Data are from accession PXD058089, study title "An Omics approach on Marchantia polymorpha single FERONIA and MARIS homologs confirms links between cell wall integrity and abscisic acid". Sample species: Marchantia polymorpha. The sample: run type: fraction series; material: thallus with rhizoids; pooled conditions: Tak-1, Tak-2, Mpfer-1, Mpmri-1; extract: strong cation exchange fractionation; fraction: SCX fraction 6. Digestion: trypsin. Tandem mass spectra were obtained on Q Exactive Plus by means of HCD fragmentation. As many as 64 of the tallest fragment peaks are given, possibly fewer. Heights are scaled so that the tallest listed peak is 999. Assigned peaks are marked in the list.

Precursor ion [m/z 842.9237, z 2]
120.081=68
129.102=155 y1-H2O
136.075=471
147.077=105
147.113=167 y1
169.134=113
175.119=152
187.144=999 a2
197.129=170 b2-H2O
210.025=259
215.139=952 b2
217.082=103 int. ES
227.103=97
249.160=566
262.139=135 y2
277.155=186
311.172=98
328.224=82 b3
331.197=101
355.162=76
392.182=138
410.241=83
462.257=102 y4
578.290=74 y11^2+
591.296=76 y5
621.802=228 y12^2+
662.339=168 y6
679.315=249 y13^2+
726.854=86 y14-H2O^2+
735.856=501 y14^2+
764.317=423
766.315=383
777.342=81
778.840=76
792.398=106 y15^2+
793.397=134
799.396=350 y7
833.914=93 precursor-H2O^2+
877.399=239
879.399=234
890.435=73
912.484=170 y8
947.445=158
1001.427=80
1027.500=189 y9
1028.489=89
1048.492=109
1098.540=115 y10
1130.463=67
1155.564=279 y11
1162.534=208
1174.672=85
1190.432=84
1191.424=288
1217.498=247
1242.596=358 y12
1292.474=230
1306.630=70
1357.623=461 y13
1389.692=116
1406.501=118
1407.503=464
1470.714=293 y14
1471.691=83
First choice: TLLDSGADIHAESLDK (confident, 99%)
Explained intensity: 50%; Cleavages seen: 14 of 15; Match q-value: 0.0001; Order not fixed by the main ion series: S13-L14